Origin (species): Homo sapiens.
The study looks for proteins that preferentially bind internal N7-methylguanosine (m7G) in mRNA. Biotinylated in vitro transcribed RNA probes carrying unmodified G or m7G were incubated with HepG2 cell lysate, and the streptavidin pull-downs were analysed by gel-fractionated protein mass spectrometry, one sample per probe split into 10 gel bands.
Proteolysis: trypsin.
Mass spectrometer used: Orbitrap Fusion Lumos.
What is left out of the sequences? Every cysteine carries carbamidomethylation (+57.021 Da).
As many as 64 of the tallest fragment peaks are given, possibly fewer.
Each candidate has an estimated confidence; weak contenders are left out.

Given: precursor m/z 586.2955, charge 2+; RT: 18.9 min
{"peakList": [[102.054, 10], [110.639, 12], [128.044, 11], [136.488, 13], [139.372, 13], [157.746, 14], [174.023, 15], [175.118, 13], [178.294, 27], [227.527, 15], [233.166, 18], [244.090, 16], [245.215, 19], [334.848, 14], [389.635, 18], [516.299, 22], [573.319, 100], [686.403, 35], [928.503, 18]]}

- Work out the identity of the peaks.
  175.118 = y1 +R | 516.299 = y4 +PML | 573.319 = y5 +G | 686.403 = y6 +I | 928.503 = y8 +NQ | 244.090 = b2 +EN | 102.054 = a1

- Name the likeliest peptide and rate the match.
  1. ENNQIGPMLR, 99%